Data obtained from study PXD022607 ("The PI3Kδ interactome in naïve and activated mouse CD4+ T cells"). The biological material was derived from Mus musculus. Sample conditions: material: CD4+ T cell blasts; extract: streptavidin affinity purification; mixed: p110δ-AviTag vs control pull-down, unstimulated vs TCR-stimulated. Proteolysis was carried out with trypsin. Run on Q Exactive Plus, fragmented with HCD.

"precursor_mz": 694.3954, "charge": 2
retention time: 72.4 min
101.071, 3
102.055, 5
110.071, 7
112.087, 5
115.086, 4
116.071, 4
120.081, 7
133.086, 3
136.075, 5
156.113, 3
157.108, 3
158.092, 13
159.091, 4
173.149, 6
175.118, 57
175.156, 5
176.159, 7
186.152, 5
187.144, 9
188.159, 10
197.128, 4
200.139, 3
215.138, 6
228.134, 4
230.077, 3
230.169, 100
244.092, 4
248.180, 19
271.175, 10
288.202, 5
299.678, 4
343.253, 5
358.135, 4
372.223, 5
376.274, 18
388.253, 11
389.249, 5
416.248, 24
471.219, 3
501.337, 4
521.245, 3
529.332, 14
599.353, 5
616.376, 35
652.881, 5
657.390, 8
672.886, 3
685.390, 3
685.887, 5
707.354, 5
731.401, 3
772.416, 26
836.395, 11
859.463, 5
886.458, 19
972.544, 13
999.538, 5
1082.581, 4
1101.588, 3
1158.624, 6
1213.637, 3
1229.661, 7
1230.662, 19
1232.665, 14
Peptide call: [+229.1629]-WLQDNLTLR
P(correct): 0.99
Molecular formula: C60[13C]4H103N16[15N]O17 | Mass error: -4.3 ppm | Intensity explained: 69% | Cleavages seen: 8 of 8 | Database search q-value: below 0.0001 | Observed mass: 1386.776 Da
Annotated peaks: 101.071 Imm-Q, 112.087 Imm-R-NH3, 157.108 y1-H2O, 158.092 y1-NH3, 159.091 Imm-W, 175.118 y1, 187.144 LT-CO internal, 197.128 LT-H2O internal, 200.139 NL-CO internal, 215.138 LT internal, 228.134 NL internal, 230.077 DN internal, 230.169 tag ion, 244.092 QD internal, 271.175 y2-NH3, 288.202 y2, 358.135 QDN internal, 372.223 y3-NH3, 388.253 a1, 389.249 y3, 416.248 b1, 471.219 LQDN internal, 501.337 a2, 529.332 b2, 599.353 y5-NH3, 616.376 y5, 657.390 b3, 685.390 precursor-H2O 2+, 685.887 precursor-NH3 2+, 731.401 y6, 772.416 b4, 859.463 y7, 886.458 b5, 972.544 y8, 999.538 b6, 1082.581 b7-H2O